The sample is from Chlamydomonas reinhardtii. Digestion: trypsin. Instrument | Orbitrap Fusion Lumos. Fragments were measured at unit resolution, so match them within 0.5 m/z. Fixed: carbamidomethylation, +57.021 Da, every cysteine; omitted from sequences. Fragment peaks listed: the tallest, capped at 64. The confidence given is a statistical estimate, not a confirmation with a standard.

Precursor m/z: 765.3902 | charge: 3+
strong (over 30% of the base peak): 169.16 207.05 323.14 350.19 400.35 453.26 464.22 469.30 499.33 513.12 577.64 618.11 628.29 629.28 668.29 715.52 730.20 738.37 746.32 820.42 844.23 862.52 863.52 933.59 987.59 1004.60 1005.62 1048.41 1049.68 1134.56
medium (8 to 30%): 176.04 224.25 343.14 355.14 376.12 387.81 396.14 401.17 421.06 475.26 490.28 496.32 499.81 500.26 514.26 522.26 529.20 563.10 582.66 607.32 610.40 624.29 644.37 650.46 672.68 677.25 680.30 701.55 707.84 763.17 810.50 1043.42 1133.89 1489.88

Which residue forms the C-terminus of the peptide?
It is lysine (K).

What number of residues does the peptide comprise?
It contains 22 residues.

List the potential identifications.
GVSFDAVEKDLEAAFSEVGPVK (prob. 99%)

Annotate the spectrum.
y_8 862.52
y_7 715.52
y_4 400.35
y_10 1004.60
b_10 1048.41
y_9 933.59
y_5 499.33
y_6 628.29
y_3 343.14
y_11 1133.89
y_12^2+ 624.29
y_14 1489.88
y_6-18 610.40
b_13-18^2+ or y_13-18^2+ 672.68
y_4 iso1 401.17

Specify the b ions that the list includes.
b10.

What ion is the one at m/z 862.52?
m/z: 862.52 | Ion: y_8 | Description: the last 8 residues (FSEVGPVK), charge 1+